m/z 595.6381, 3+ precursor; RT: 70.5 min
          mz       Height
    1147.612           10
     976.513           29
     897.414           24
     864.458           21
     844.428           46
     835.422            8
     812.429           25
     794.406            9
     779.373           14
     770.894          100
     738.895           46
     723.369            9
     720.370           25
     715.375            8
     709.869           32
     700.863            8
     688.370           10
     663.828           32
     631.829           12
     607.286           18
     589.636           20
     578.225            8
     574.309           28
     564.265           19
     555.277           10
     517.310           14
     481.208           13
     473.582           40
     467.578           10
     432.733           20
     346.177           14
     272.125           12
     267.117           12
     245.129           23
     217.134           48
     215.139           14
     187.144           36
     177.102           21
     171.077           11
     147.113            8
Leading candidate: PFTILYRDM[Oxidation]DVVSGR
ID confidence: 99%
Modified residues: oxidation on M9; Monoisotopic mass: 1783.8927 Da; Error: -0.1 ppm; Matched intensity: 62%; Backbone bonds with an ion: 7 of 14; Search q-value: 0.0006; Organism: Homo sapiens; Observed mass: 1783.892 Da; Termini: one end was not made by the enzyme; Order not fixed by the main ion series: Y6-D8, M9-D10, V11-R15
What each peak is:
| m/z | ion |
|---|---|
| 517.310 | y5 |
| 779.373 | y7 |
| 607.286 | y10++ |
| 663.828 | y11++ |
| 720.370 | y12++ |
| 770.894 | y13++ |
| 844.428 | y14++ |
| 245.129 | b2 |
| 346.177 | b3 |
| 715.375 | y7-CH4SO |
| 631.829 | y11-CH4SO++ |
| 688.370 | y12-CH4SO++ |
| 738.895 | y13-CH4SO++ |
| 812.429 | y14-CH4SO++ |
| 835.422 | y14-H2O++ |
| 217.134 | a2 |
| 574.309 | parent-CH4SO+++ |
| 589.636 | parent-H2O+++ |
| 187.144 | internal-TI-CO |
| 215.139 | internal-TI |

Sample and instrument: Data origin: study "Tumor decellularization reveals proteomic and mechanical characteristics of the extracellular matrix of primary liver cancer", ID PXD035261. Sample: Homo sapiens. Digestion enzyme: trypsin. Fragmentation: HCD; instrument: Orbitrap Fusion Lumos.